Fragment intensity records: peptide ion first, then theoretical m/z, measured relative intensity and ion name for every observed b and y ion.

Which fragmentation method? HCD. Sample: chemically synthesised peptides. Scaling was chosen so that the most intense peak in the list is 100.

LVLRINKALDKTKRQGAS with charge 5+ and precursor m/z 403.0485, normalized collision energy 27
mz=106.050, I=55, ann=y1+
mz=177.087, I=4, ann=y2+
mz=213.160, I=25, ann=b2+
mz=368.544, I=4, ann=y10+++
mz=374.209, I=11, ann=y7++
mz=392.223, I=35, ann=y11+++
mz=438.257, I=61, ann=y8++
mz=472.935, I=8, ann=y13+++
mz=495.770, I=47, ann=y9++
mz=518.268, I=9, ann=y5+
mz=552.312, I=96, ann=y10++
mz=562.664, I=34, ann=y15+++
mz=587.831, I=100, ann=y11++
mz=600.359, I=94, ann=y16+++
mz=646.363, I=9, ann=y6+
mz=651.878, I=13, ann=y12++
mz=747.411, I=14, ann=y7+

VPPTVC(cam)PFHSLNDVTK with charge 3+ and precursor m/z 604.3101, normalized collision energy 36
mz=147.113, I=90, ann=y1+
mz=197.128, I=74, ann=b2+
mz=248.160, I=95, ann=y2+
mz=347.229, I=37, ann=y3+
mz=395.229, I=11, ann=b4+
mz=457.241, I=29, ann=y8++
mz=462.256, I=15, ann=y4+
mz=576.299, I=24, ann=y5+
mz=579.301, I=27, ann=y10++
mz=659.316, I=55, ann=y11++
mz=689.383, I=33, ann=y6+
mz=708.851, I=15, ann=y12++
mz=759.375, I=30, ann=y13++
mz=776.415, I=88, ann=y7+
mz=807.901, I=89, ann=y14++
mz=913.474, I=49, ann=y8+
mz=1060.542, I=8, ann=y9+
mz=1157.595, I=100, ann=y10+
mz=1317.626, I=23, ann=y11+

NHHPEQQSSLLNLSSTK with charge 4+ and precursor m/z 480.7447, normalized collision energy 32
mz=147.113, I=43, ann=y1+
mz=248.160, I=20, ann=y2+
mz=252.109, I=20, ann=b2+
mz=335.193, I=35, ann=y3+
mz=372.165, I=31, ann=b6++
mz=389.168, I=36, ann=b3+
mz=422.225, I=82, ann=y4+
mz=436.194, I=78, ann=b7++
mz=479.710, I=32, ann=b8++
mz=523.226, I=39, ann=b9++
mz=535.309, I=46, ann=y5+
mz=579.768, I=16, ann=b10++
mz=615.263, I=18, ann=b5+
mz=636.310, I=8, ann=b11++
mz=649.352, I=100, ann=y6+
mz=743.322, I=20, ann=b6+
mz=762.436, I=22, ann=y7+
mz=1045.445, I=6, ann=b9+

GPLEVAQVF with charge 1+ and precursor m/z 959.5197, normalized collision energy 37
mz=155.081, I=100, ann=b2+
mz=166.086, I=19, ann=y1+
mz=265.155, I=8, ann=y2+
mz=268.166, I=83, ann=b3+
mz=397.208, I=93, ann=b4+
mz=496.277, I=25, ann=b5+
mz=567.314, I=15, ann=b6+
mz=695.372, I=4, ann=b7+
mz=794.441, I=1, ann=b8+

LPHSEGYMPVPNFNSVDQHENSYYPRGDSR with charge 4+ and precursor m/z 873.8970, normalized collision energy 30
mz=175.119, I=6, ann=y1+
mz=211.144, I=4, ann=b2+
mz=262.151, I=100, ann=y2+
mz=344.180, I=3, ann=y6++
mz=348.203, I=10, ann=b3+
mz=435.235, I=4, ann=b4+
mz=458.205, I=9, ann=b8++
mz=506.731, I=20, ann=b9++
mz=507.244, I=7, ann=y8++
mz=564.278, I=4, ann=b5+
mz=607.781, I=7, ann=y10++
mz=608.275, I=9, ann=y15+++
mz=621.299, I=3, ann=b6+
mz=637.286, I=6, ann=y16+++
mz=672.302, I=12, ann=y11++
mz=724.323, I=9, ann=y18+++
mz=740.832, I=12, ann=y12++
mz=762.337, I=5, ann=y19+++
mz=784.362, I=32, ann=b7+
mz=794.688, I=78, ann=y20+++
mz=804.861, I=38, ann=y13++
mz=860.062, I=4, ann=y22+++
mz=862.375, I=36, ann=y14++
mz=911.909, I=17, ann=y15++
mz=915.403, I=77, ann=b8+
mz=955.425, I=31, ann=y16++
mz=1012.446, I=33, ann=y17++
mz=1012.456, I=33, ann=b9+
mz=1085.980, I=16, ann=y18++
mz=1111.524, I=52, ann=b10+
mz=1143.002, I=14, ann=y19++
mz=1191.528, I=82, ann=y20++
mz=1241.062, I=5, ann=y21++
mz=1289.589, I=8, ann=y22++

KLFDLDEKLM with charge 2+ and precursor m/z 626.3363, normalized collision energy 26
mz=150.058, I=9, ann=y1+
mz=242.186, I=18, ann=b2+
mz=263.142, I=40, ann=y2+
mz=389.255, I=8, ann=b3+
mz=391.237, I=12, ann=y3+
mz=495.269, I=9, ann=b8++
mz=504.282, I=18, ann=b4+
mz=520.280, I=27, ann=y4+
mz=551.811, I=100, ann=b9++
mz=562.289, I=5, ann=y9++
mz=635.307, I=11, ann=y5+
mz=732.393, I=35, ann=b6+
mz=748.391, I=16, ann=y6+
mz=861.435, I=36, ann=b7+
mz=863.418, I=14, ann=y7+
mz=989.530, I=62, ann=b8+
mz=1010.486, I=53, ann=y8+
mz=1102.614, I=5, ann=b9+
mz=1123.570, I=28, ann=y9+

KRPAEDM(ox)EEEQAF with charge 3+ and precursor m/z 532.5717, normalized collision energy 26
mz=166.086, I=71, ann=y1+
mz=237.123, I=19, ann=y2+
mz=285.203, I=1, ann=b2+
mz=365.182, I=1, ann=y3+
mz=422.703, I=1, ann=b7++
mz=487.224, I=3, ann=b8++
mz=551.745, I=11, ann=b9++
mz=616.267, I=25, ann=b10++
mz=680.296, I=73, ann=b11++
mz=697.363, I=1, ann=b6+
mz=715.814, I=100, ann=b12++
mz=973.441, I=1, ann=b8+
mz=1102.483, I=1, ann=b9+
mz=1231.526, I=1, ann=b10+

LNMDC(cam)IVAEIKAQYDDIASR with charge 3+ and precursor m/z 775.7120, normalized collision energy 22
mz=228.134, I=65, ann=b2+
mz=359.175, I=6, ann=b3+
mz=474.202, I=10, ann=b4+
mz=583.794, I=19, ann=y10++
mz=634.232, I=9, ann=b5+
mz=640.336, I=14, ann=y11++
mz=704.857, I=20, ann=y12++
mz=740.376, I=57, ann=y13++
mz=747.316, I=8, ann=b6+
mz=789.910, I=70, ann=y14++
mz=839.389, I=11, ann=y7+
mz=846.452, I=22, ann=y15++
mz=926.467, I=25, ann=y16++
mz=983.981, I=56, ann=y17++
mz=1049.501, I=100, ann=y18++
mz=1106.522, I=14, ann=y19++

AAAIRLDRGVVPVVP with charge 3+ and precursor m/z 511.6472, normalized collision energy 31
mz=116.071, I=61, ann=y1+
mz=143.081, I=1, ann=b2+
mz=214.119, I=1, ann=b3+
mz=215.139, I=5, ann=y2+
mz=434.262, I=1, ann=b8++
mz=462.772, I=1, ann=b9++
mz=483.304, I=1, ann=b5+
mz=512.307, I=3, ann=b10++
mz=561.841, I=22, ann=b11++
mz=610.367, I=9, ann=b12++
mz=659.901, I=100, ann=b13++
mz=660.411, I=64, ann=y12++
mz=695.930, I=44, ann=y13++
mz=709.436, I=60, ann=b14++
mz=711.415, I=3, ann=b7+
mz=1318.795, I=1, ann=b13+
mz=1319.816, I=1, ann=y12+

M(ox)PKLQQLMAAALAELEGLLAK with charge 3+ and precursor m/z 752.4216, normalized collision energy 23
mz=147.113, I=32, ann=y1+
mz=218.150, I=24, ann=y2+
mz=331.234, I=24, ann=y3+
mz=501.340, I=41, ann=y5+
mz=529.280, I=20, ann=b9++
mz=564.799, I=99, ann=b10++
mz=600.317, I=100, ann=b11++
mz=630.382, I=62, ann=y6+
mz=656.859, I=90, ann=b12++
mz=692.378, I=49, ann=b13++
mz=756.899, I=35, ann=b14++
mz=813.441, I=27, ann=b15++
mz=872.509, I=42, ann=y8+
mz=906.473, I=41, ann=b17++
mz=943.546, I=100, ann=y9+
mz=1056.630, I=38, ann=y10+
mz=1127.667, I=41, ann=y11+